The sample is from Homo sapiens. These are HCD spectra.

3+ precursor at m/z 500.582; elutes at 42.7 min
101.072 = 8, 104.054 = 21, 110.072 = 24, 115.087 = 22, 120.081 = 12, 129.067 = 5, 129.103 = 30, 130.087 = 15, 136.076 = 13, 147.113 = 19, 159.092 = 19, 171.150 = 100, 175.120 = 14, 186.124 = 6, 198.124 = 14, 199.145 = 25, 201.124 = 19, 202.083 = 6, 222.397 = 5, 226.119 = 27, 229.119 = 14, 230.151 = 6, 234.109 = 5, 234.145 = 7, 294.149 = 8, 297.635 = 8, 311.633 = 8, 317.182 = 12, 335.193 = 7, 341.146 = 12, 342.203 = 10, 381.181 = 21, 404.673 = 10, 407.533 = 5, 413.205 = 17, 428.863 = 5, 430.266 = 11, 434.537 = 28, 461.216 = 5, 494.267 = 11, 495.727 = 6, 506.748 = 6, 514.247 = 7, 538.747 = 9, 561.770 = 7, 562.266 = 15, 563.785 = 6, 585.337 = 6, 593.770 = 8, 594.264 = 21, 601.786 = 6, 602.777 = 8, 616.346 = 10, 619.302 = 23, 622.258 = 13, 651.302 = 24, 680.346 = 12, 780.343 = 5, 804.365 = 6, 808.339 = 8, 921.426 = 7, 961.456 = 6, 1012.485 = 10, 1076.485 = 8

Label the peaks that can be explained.
y1 +K (147.113), y2 +M[+15.9949] (294.149), y3 +S (381.181), y4 +L (494.267), y5 +W (680.346), y8 +GSH (961.456), y9 +D (1076.485), y9^2+ (538.747), y10^2+ +Q (602.777), y11^2+ +P (651.302), y11^3+ (434.537), b2 +VV (199.145), y1-18 (129.103), y1-17 (130.087), y2-64 (230.151), y3-64 (317.182), y4-64 (430.266), y5-64 (616.346), y9-64 (1012.485), y9-64^2+ (506.748), y10-18^2+ (593.770), y10-17^2+ (594.264), y11-64^2+ (619.302), a2 (171.150), internal PQ-28 (198.124), internal LS (201.124), internal PQ (226.119), internal PQD (341.146), internal PQDGSH (622.258), immonium Q (101.072), immonium M (104.054), immonium H (110.072), immonium W (159.092)

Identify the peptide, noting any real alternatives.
{"VVPQDGSHWLSM[+15.9949]K": 0.99}